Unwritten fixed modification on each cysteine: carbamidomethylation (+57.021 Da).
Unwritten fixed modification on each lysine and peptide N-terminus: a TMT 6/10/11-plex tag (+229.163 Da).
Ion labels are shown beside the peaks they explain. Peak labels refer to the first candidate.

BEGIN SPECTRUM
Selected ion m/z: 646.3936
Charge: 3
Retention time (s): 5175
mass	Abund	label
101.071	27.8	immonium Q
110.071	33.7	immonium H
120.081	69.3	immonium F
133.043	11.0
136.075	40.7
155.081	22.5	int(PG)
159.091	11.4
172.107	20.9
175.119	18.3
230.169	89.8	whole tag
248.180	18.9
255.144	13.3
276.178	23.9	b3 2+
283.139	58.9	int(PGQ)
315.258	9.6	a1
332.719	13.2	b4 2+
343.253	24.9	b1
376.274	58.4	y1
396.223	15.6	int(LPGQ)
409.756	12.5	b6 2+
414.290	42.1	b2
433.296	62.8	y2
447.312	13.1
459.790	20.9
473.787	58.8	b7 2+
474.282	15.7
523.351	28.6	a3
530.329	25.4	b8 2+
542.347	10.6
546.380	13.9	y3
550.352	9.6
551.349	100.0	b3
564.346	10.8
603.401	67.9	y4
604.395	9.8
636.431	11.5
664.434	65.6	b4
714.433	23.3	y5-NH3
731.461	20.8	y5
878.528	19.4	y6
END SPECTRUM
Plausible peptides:
* LAHLPGQLFQGLGK: secure, 99%
PTMs: only the fixed ones
Theoretical neutral mass: 1936.1664 Da
Mass error: -3.8 ppm
Taxon: Felis catus
Precursor neutral mass: 1936.159 Da

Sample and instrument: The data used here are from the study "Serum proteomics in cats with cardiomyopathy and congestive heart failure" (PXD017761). Derived from Felis catus. The proteins had been digested by trypsin. Which instrument? Q Exactive.